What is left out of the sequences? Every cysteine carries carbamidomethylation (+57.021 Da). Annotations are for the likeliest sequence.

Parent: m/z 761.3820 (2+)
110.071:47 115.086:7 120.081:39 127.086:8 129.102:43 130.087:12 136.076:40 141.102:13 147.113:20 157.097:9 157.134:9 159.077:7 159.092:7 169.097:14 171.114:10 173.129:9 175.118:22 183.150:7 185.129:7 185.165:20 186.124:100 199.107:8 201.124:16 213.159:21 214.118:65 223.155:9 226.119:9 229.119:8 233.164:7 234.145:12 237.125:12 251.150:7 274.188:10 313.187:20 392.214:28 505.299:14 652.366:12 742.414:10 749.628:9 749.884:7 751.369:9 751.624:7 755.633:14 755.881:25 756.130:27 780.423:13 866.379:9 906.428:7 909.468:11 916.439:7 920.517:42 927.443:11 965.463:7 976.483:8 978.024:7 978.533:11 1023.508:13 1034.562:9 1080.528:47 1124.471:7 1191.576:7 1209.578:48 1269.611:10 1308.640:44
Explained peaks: 120.08 [immonium F] | 129.10 [y(1)-H2O] | 130.09 [y(1)-NH3] | 147.11 [y(1)] | 159.08 [int. SA] | 173.13 [int. IS-CO] | 186.12 [a(2)] | 201.12 [int. IS] | 214.12 [b(2)] | 229.12 [int. VE] | 234.15 [y(2)] | 313.19 [b(3)] | 392.21 [y(4)] | 505.30 [y(5)] | 652.37 [y(6)] | 780.42 [y(7)] | 909.47 [y(8)] | 1023.51 [y(9)] | 1080.53 [y(10)] | 1209.58 [y(11)] | 1308.64 [y(12)]
Sequences that fit:
1) NVVEGNEQFISASK | 0.99
Modifications: none
Formula: C65H104N18O24
Precursor error: +1.6 ppm
Share of listed intensity explained: 51%
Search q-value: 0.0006
Protein match: Serine protease 1 (PRSS1, P00760)
Residues: 79-92
Organism: Bos taurus
Cleavage: one end was not made by the enzyme
Order not fixed by the main ion series: N1-V2, S11-A12

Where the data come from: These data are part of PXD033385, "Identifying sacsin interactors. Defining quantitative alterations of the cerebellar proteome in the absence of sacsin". Species in the dataset: Homo sapiens and Mus musculus. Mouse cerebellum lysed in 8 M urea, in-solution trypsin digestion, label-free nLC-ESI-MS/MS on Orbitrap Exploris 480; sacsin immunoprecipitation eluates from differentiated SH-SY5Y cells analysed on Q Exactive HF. Recorded for this sample: strain: C57BL/6; material: cerebellum; genotype: wild type; extract: whole tissue lysate (8 M urea); method: Orbitrap Exploris 480. The enzyme used for digestion was trypsin. The experiment used HCD for fragmentation.